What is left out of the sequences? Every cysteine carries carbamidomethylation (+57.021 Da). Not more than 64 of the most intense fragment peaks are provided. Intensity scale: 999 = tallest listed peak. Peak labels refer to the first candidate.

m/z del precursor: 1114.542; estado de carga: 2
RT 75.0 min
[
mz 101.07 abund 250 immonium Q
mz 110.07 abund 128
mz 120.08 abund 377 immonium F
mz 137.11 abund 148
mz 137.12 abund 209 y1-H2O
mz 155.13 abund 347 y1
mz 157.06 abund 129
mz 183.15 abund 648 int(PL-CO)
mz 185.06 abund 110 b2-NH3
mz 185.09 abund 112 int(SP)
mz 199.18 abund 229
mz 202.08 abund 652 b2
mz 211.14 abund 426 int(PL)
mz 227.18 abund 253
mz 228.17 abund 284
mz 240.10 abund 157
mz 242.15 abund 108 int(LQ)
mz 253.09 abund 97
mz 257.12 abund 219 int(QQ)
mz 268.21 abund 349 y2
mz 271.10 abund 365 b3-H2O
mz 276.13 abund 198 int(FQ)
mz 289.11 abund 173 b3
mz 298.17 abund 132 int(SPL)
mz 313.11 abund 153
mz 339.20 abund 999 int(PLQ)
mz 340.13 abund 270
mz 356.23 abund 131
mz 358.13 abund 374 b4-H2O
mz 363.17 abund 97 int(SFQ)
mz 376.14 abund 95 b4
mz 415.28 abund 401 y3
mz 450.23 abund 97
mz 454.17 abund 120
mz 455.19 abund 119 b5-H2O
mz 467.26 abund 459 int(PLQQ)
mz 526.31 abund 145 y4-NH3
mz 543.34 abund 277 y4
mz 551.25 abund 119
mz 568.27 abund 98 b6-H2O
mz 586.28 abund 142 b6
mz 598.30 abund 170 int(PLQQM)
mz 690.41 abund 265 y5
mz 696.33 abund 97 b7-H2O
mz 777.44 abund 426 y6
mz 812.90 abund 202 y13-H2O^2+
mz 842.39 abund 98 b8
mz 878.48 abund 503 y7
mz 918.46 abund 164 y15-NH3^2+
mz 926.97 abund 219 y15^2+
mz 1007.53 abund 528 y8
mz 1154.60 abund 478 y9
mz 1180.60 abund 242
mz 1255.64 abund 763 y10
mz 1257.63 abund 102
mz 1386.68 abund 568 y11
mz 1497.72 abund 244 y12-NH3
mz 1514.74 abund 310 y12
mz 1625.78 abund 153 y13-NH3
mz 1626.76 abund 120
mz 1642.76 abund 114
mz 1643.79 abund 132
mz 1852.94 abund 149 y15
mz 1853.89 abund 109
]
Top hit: SNSSPLQQMTFETSFQFLK[Label:13C(6)15N(2)] [confident, 99%]
Formula: C93[13C]6H150N22[15N]2O32S
Matched intensity: 81%
Bond coverage: 16 of 18
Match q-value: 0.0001
Protein: DNA-directed RNA polymerase I subunit RPA1 (POLR1A, O95602)
Neutral mass: 2227.069 Da

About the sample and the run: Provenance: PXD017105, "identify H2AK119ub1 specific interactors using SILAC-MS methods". Derived from Homo sapiens. Sample details: strain: HEK293T; material: nuclear extract pull-down; extract: mononucleosome pull-down, in-gel digest; bait: H2AK119ub1 mononucleosome and unmodified H2A mononucleosome mixed. Digestion enzyme: trypsin. MS/MS on Q Exactive, fragmentation by HCD.